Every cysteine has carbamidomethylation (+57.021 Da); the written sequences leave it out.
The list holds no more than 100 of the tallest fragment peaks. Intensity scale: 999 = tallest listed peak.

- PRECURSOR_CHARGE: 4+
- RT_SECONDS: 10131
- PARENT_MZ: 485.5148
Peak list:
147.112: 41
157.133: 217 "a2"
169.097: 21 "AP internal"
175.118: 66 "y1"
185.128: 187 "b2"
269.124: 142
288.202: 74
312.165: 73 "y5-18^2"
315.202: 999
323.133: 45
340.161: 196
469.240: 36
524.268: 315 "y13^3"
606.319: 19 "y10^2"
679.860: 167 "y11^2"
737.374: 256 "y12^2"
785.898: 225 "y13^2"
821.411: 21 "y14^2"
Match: LALAPDFSDRVISHLER, probability 90%
Mods: none | Calculated mass: 1938.0323 Da | Precursor mass error: -1.1 ppm | Intensity explained: 51% | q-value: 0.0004 | Source protein: FAD dependent oxidoreductase domain-containing protein (PP_4931, Q88D96) | Position in protein: 346-362 | Measured neutral mass: 1938.030 Da

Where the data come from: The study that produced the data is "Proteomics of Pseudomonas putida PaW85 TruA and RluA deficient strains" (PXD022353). organism=Pseudomonas putida KT2440. Proteins were digested with trypsin. Instrument = LTQ Orbitrap XL.